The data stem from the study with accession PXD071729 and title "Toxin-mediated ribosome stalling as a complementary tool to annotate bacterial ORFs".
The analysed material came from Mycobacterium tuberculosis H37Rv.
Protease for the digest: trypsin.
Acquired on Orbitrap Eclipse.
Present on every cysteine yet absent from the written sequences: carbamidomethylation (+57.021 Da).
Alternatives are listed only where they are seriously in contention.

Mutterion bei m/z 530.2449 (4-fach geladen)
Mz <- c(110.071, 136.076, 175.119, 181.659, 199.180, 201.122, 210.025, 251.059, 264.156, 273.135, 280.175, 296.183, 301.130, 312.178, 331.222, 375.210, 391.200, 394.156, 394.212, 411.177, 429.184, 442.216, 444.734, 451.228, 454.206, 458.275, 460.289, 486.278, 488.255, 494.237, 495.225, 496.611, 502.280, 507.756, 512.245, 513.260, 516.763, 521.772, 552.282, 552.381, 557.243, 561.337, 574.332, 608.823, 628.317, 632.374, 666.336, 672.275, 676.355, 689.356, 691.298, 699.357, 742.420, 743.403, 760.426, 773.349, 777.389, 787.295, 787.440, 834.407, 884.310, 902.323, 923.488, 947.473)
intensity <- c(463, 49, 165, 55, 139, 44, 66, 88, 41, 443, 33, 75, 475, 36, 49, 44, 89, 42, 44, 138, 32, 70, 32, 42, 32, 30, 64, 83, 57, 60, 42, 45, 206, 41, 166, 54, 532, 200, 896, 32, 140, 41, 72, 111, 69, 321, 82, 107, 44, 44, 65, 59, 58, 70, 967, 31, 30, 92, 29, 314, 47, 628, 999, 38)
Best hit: RGGGGGDDDDIAGSTAAGQERR 99%
Calculated monoisotopic mass: 2116.9482 Da; Backbone bonds with an ion: 12 of 21; Residues the ladder does not order: R1-G6, A16-E20
Fragment assignments: y11++ (552.282), b10 (902.323), y10++ (516.763), y1 (175.119), b7 (557.243), y12++ (608.823), b8 (672.275), b9 (787.295), y13++ (666.336), b6 (442.216), y5-NH3 (628.317), y6-NH3 (699.357), y9++ (488.255), y2 (331.222), b10-H2O (884.310), y7++ (394.212), b9++ (394.156), y10-H2O++ (507.756), y8++ (444.734)